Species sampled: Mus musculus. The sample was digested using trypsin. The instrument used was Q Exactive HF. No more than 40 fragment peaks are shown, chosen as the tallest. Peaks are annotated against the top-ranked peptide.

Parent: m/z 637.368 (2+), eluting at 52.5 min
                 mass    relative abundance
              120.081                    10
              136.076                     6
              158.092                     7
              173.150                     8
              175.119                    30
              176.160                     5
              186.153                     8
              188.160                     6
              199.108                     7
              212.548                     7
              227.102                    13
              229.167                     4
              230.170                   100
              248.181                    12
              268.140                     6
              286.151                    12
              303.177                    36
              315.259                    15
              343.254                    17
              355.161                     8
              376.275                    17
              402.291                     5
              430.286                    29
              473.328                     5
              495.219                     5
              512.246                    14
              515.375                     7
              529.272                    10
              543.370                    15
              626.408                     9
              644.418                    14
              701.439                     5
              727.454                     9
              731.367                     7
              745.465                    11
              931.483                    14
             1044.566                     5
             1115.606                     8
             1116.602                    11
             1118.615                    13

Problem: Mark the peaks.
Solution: y1-NH3 158.092 | y1 175.119 | int. TP 199.108 | int. PE 227.102 | intact tag 230.170 | y2-NH3 286.151 | y2 303.177 | a1 315.259 | b1 343.254 | int. PEQ 355.161 | a2 402.291 | b2 430.286 | y4-NH3 512.246 | a3 515.375 | y4 529.272 | b3 543.370 | b4-H2O 626.408 | b4 644.418 | b5-H2O 727.454 | y6 731.367 | b5 745.465 | y8 931.483

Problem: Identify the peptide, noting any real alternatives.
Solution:
* [+229.1629]-LSITTPEQR (0.99)

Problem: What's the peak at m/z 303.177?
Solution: It is y2 at m/z 303.177: the last 2 residues (QR), charge 1+.